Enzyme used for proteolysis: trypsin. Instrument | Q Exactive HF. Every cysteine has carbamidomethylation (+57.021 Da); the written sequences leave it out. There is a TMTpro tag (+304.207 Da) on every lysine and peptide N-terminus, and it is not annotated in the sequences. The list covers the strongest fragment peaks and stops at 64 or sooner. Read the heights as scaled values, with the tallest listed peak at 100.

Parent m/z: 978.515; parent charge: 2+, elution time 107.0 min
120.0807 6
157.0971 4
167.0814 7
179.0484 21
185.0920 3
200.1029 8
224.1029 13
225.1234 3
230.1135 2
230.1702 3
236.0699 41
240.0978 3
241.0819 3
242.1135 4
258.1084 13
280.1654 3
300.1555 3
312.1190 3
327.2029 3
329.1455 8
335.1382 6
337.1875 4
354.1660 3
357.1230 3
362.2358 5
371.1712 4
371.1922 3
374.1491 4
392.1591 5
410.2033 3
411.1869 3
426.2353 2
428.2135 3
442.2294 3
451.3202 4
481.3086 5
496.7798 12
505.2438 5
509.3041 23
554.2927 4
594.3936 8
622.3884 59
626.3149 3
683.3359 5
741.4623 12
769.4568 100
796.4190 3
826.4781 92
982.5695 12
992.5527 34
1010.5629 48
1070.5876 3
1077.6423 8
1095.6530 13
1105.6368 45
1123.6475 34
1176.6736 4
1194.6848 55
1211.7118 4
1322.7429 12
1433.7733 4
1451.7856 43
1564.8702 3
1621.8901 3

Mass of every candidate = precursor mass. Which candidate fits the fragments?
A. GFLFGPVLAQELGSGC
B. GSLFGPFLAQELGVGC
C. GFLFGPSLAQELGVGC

It is C, GFLFGPSLAQELGVGC.

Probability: 99%
Assignments: 120.0807 = imm F, 157.0971 = int. GV, 167.0814 = int. PS-H2O, 179.0484 = y1+, 185.0920 = int. PS, 200.1029 = int. AQ, 224.1029 = int. GPS-H2O, 230.1135 = int. QE-CO, 236.0699 = y2+, 240.0978 = int. QE-H2O, 242.1135 = int. GPS, 258.1084 = int. QE, 300.1555 = int. ELG, 327.2029 = int. LGVG, 329.1455 = int. AQE, 335.1382 = y3+, 362.2358 = b1+, 371.1922 = int. QEL, 374.1491 = y4-H2O+, 392.1591 = y4+, 428.2135 = int. QELG, 442.2294 = int. LAQE, 481.3086 = a2+, 505.2438 = y5+, 509.3041 = b2+, 594.3936 = a3+, 622.3884 = b3+, 626.3149 = int. PSLAQE, 741.4623 = a4+, 769.4568 = b4+, 826.4781 = b5+, 982.5695 = a7+, 992.5527 = b7-H2O+, 1010.5629 = b7+, 1095.6530 = a8+, 1105.6368 = b8-H2O+, 1123.6475 = b8+, 1176.6736 = b9-H2O+, 1194.6848 = b9+, 1322.7429 = b10+, 1433.7733 = b11-H2O+, 1451.7856 = b11+, 1564.8702 = b12+, 1621.8901 = b13+